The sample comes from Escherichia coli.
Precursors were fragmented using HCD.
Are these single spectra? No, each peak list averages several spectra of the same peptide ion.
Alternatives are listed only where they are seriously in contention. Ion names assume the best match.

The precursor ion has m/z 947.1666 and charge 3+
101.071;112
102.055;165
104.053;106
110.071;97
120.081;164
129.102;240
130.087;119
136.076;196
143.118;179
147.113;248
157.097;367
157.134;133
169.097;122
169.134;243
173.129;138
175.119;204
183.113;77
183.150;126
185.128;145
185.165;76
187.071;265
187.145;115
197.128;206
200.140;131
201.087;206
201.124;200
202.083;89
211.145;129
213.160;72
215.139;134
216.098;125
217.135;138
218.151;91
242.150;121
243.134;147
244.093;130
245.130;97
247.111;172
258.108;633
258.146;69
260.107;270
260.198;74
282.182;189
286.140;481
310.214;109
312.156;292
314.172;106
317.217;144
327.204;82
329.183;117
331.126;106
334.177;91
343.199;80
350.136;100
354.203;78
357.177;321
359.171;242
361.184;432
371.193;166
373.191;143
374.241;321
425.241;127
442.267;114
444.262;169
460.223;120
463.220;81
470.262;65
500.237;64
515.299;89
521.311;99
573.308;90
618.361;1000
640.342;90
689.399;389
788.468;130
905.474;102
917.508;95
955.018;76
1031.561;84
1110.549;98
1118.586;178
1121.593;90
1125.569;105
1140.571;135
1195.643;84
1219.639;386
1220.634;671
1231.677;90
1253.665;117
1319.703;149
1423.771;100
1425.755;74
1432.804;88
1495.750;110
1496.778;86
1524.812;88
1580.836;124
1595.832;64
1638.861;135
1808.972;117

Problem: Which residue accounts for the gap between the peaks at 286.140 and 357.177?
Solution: The peaks are 71.037 apart, matching alanine (A) with residue mass 71.037.

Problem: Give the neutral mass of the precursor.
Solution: By the relation M = (m/z − 1.00728) × 3, M is 2838.478 Da.

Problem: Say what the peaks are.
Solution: [(147.113, "y1"), (260.198, "y2"), (317.217, "y3"), (374.241, "y4"), (521.311, "y5"), (618.361, "y6"), (689.399, "y7"), (788.468, "y8"), (917.508, "y9"), (1031.561, "y10"), (1118.586, "y11"), (1231.677, "y12"), (157.097, "b2"), (286.140, "b3"), (357.177, "b4"), (470.262, "b5"), (1110.549, "b11"), (1495.750, "b15"), (130.087, "y1-17"), (129.102, "a2"), (258.146, "a3"), (329.183, "a4"), (442.267, "a5"), (258.108, "internal GEA"), (314.172, "internal EAL"), (327.204, "internal GIVG"), (331.126, "internal SNE"), (334.177, "internal YGI"), (359.171, "internal PFGG"), (371.193, "internal GEAL"), (373.191, "internal APFG"), (102.055, "Imm-E"), (120.081, "Imm-F"), (136.076, "Imm-Y")]

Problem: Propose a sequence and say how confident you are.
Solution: VGEALEYGIVGINTGIISNEVAPFGGIK with a sodium ion in place of a proton (+21.982 Da); the site is not settled
P(correct): 99%
Other candidates: n/a

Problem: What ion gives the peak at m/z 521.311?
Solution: Peak m/z 521.311 -> y5: the last 5 residues (FGGIK), charge 1+.